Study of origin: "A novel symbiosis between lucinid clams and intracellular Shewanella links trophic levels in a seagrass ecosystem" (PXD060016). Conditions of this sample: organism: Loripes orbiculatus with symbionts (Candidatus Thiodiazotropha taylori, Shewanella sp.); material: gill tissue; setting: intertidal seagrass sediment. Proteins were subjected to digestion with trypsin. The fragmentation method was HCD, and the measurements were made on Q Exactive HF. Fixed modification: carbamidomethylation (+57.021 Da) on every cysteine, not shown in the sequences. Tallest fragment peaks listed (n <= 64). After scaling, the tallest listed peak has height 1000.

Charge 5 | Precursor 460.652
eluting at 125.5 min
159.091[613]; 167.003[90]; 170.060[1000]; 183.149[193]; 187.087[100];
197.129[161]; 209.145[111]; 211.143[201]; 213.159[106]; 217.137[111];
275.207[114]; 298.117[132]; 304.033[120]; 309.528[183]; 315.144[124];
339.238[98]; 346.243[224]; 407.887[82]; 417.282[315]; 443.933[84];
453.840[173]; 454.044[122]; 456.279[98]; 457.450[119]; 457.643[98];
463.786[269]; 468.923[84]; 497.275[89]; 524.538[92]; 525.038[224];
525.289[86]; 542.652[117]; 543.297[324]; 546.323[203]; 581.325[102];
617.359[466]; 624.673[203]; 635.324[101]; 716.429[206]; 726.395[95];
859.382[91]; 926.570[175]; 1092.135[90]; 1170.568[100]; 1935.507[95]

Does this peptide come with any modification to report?
No, there is none to report.

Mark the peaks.
y2 275.207
y3 346.243
y4 417.282
y4²⁺ 209.145
y5 546.323
y6 617.359
y7 716.429
y9 926.570
y9²⁺ 463.786
y9³⁺ 309.528
y15³⁺ 543.297
y17³⁺ 624.673
b2 315.144
b2-NH3 298.117
int PL-CO 183.149
int PL 211.143
int LV 213.159
int KPL 339.238
int PLVAEA 581.325
imm. W 159.091

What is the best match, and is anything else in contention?
WQIMIHGESYKPLVAEAAKK
Certainty: almost certain, 99%